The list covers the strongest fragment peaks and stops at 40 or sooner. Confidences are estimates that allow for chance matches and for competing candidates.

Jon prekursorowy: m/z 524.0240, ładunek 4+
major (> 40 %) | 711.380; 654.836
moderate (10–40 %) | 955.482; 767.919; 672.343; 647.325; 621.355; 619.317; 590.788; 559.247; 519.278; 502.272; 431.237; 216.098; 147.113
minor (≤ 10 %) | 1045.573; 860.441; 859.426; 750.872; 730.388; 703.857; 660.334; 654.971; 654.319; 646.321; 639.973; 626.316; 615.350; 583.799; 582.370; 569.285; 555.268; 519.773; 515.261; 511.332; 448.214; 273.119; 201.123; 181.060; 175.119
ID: SQASGQLLAAESRYEAQRK
Probability correct: 90%
Modified residues: none; Molecular formula: C87H145N29O31; Precursor error: +0.4 ppm; Share of listed intensity explained: 52%; Cleavages seen: 8 of 18; Precursor neutral mass: 2092.067 Da
Ions assigned: 147.113 -> y1 | 519.278 -> y8++ | 583.799 -> y9++ | 619.317 -> y10++ | 654.836 -> y11++ | 711.380 -> y12++ | 767.919 -> y13++ | 216.098 -> b2 | 559.247 -> b6 | 646.321 -> y11-NH3++ | 654.319 -> b7-H2O | 273.119 -> internal SGQ

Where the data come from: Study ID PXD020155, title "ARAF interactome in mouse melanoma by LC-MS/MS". Sample organism: Mus musculus. The study asks which proteins bind ARAF in NRAS-mutated mouse melanoma cells. Endogenous ARAF was immunoprecipitated from ARAF-only cells (BRAF and CRAF double knockout, 5 replicates) and from control cells with shRNA knockdown of ARAF (4 replicates). The immune complexes were compared by label-free quantitative LC-MS/MS. Sample details: strain: NRAS-mutated mouse melanoma cells; material: cultured melanoma cells; medium: HAM F-12 with 10% fetal bovine serum; extract: anti-ARAF immunoprecipitation, on-bead tryptic digest. The peptides come from proteins digested with trypsin. Instrument = Q Exactive HF-X; fragmentation = HCD.